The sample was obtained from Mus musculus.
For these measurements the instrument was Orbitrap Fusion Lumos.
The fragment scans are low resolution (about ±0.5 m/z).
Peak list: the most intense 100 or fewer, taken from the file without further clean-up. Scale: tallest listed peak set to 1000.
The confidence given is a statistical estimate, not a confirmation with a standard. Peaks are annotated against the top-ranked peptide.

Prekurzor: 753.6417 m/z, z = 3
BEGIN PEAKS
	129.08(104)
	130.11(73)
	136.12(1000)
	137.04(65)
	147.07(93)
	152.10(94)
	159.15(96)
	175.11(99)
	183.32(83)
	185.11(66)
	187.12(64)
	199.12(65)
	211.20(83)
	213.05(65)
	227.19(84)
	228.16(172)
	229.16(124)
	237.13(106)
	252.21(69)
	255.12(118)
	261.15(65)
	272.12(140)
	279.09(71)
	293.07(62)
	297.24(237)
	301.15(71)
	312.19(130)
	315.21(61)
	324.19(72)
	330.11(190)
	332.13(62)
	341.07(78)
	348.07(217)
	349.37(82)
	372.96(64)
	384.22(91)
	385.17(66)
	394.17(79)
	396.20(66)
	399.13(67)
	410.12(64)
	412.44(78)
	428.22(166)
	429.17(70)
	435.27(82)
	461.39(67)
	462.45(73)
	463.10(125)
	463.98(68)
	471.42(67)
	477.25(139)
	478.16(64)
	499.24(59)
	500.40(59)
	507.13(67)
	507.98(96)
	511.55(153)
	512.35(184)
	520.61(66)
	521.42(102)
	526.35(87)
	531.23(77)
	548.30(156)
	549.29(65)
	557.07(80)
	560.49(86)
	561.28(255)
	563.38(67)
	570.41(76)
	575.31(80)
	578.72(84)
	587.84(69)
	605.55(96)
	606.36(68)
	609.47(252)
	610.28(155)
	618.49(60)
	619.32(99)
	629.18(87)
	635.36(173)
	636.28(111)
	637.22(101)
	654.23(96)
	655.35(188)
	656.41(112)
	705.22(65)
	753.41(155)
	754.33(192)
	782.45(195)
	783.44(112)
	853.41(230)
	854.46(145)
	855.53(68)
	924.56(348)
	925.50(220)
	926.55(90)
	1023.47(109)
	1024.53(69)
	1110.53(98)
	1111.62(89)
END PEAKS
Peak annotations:
ion	m/z
Imm-Y	136.12
y8	924.56
b3-H3PO4	297.24
y7	853.41
y8 isotope	925.50
y6	782.45
y9++	512.35
y5	635.36
b2	228.16
y4	548.30
y7 isotope	854.46
y2	272.12
y2-NH3	255.12
y6 isotope	783.44
a1	129.08
y1	175.11
y10	1110.53
b5	629.18
b9-H3PO4++	526.35
y3	435.27
b9++	575.31
b4-H3PO4	394.17
y4 isotope	549.29
b5++	315.21
Candidates: {"RAS[+79.9663]PHS[+79.9663]S[+79.9663]GESVAAFSLYPR": "95%"}
Elemental formula: C88H138N27O37P3
Calculated monoisotopic mass: 2257.8960 Da
Precursor error: +3.2 ppm
Share of listed intensity explained: 37%
From protein: Potassium/sodium hyperpolarization-activated cyclic nucleotide-gated channel 4 (Hcn4, O70507)
Species: Mus musculus
Observed mass: 2257.903 Da